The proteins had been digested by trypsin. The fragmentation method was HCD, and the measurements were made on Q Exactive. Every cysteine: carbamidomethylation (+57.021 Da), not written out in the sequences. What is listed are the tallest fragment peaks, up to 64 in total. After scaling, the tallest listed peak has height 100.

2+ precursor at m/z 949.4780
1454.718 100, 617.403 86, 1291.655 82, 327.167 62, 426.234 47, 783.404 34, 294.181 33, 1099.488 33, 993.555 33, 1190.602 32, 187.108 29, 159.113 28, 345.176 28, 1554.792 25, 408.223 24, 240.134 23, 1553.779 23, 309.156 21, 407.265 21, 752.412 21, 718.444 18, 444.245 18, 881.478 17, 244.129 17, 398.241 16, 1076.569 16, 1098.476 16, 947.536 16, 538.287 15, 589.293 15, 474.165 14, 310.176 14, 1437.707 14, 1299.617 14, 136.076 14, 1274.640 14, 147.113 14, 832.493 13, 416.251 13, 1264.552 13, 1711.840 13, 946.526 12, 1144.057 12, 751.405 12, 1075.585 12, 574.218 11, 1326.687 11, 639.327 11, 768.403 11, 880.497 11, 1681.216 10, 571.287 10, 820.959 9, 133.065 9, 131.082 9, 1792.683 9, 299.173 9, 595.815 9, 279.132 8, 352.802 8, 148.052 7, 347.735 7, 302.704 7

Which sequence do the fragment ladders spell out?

Precursor at m/z 949.4780 and 2+, hence neutral mass 1896.941 Da.

y ladder (C-terminus first), start = water + proton (19.018):
y1 147.113: +128.095 = K
y2 294.181: +147.068 = F
y3 407.265: +113.084 = L/I
y5 617.403: +210.138 = tentatively L/I + P, order unknown
y6 718.444: +101.041 = T
y7 832.493: +114.049 = N
y8 946.526: +114.033 = N
y9 1075.585: +129.059 = E
y10 1190.602: +115.017 = D
y11 1291.655: +101.053 = T
y12 1454.718: +163.063 = Y
y13 1553.779: +99.061 = V
y15 1711.840: +158.061 = tentatively A + S, or G + T, order unknown
From the last y ion to the whole peptide (MH+): 186.11 = tentatively S + V, order unknown

We read the b series from the N-terminus, starting from a proton (1.007):
b2 187.108: +186.101 = tentatively S + V, order unknown
b3 244.129: +57.021 = G
b4 345.176: +101.047 = T
b5 444.245: +99.069 = V

From these steps alone: {186.101}GTVYTDENNT{210.138}LFK. L stands for leucine or isoleucine, which have the same mass.

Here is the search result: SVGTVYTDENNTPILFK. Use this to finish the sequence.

186.101 = SV (calculated 186.100)
210.138 = PI (calculated 210.137)
Peptide mass: 1896.947 Da (calculated).

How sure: firm
Matched peaks: 136.076 -> Imm-Y; 147.113 -> y1; 159.113 -> a2; 187.108 -> b2; 244.129 -> b3; 294.181 -> y2; 327.167 -> b4-H2O; 345.176 -> b4; 407.265 -> y3; 416.251 -> a5; 426.234 -> b5-H2O; 444.245 -> b5; 538.287 -> y9 2+; 589.293 -> b6-H2O; 617.403 -> y5; 718.444 -> y6; 832.493 -> y7; 946.526 -> y8; 1075.585 -> y9; 1190.602 -> y10; 1274.640 -> y11-NH3; 1291.655 -> y11; 1454.718 -> y12; 1553.779 -> y13; 1554.792 -> y13 iso1; 1711.840 -> y15